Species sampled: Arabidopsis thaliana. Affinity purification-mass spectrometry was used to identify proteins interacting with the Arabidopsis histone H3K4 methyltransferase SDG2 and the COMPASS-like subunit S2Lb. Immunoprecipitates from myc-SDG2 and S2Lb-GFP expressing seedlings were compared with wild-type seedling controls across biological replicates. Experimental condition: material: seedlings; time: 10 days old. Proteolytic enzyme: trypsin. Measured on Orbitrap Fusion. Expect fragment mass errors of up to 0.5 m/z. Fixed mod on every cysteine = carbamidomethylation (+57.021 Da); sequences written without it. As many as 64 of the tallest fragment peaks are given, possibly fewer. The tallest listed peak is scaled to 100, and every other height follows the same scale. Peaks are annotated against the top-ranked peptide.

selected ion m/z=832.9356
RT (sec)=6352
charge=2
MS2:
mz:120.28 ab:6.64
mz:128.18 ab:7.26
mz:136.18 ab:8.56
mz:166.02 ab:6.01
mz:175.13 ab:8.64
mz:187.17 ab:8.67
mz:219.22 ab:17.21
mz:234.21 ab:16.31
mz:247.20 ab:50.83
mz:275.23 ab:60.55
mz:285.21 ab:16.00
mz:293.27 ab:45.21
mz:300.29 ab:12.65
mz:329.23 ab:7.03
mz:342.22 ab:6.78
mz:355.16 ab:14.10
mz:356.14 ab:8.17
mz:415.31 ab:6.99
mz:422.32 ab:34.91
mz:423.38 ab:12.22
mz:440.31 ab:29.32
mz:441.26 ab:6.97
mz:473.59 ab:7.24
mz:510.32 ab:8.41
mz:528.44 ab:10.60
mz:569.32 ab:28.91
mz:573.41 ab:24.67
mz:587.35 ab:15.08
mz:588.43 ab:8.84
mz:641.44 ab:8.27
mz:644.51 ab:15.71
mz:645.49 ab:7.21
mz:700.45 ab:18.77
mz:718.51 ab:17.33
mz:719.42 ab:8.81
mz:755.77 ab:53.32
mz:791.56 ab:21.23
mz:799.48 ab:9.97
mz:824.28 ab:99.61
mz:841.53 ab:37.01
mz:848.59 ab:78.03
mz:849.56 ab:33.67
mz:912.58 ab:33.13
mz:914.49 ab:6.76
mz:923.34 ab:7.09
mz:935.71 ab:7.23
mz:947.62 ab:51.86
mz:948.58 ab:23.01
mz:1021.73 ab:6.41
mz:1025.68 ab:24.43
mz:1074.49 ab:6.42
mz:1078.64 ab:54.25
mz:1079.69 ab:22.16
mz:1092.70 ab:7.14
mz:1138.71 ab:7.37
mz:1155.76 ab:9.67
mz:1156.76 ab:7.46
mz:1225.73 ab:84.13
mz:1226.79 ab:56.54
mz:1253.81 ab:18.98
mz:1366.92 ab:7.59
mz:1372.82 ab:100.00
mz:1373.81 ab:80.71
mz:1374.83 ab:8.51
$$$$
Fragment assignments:
- y12, 1372.82
- prec-H2O++, 824.28
- y11, 1225.73
- y12 13C, 1373.81
- y8, 848.59
- b2-H2O, 275.23
- y11 13C, 1226.79
- y10, 1078.64
- y13++, 755.77
- y9, 947.62
- b2, 293.27
- b3-H2O, 422.32
- y8 13C, 849.56
- b3, 440.31
- b4-H2O, 569.32
- y5, 573.41
- y9 13C, 948.58
- y10 13C, 1079.69
- y7, 791.56
- b5-H2O, 700.45
- b5, 718.51
- y6, 644.51
- b4, 587.35
- b3-H2O 13C, 423.38
- b6-H2O, 799.48
- b5 13C, 719.42
- y1, 175.13
- a1, 128.18
- y6 13C, 645.49
- b9, 1092.70
- b3 13C, 441.26
- imm F, 120.28
- b9-H2O, 1074.49
- b8, 1021.73
Best candidate: [+42.0106]-LHFFMVGFAPLTSR
Reliability: medium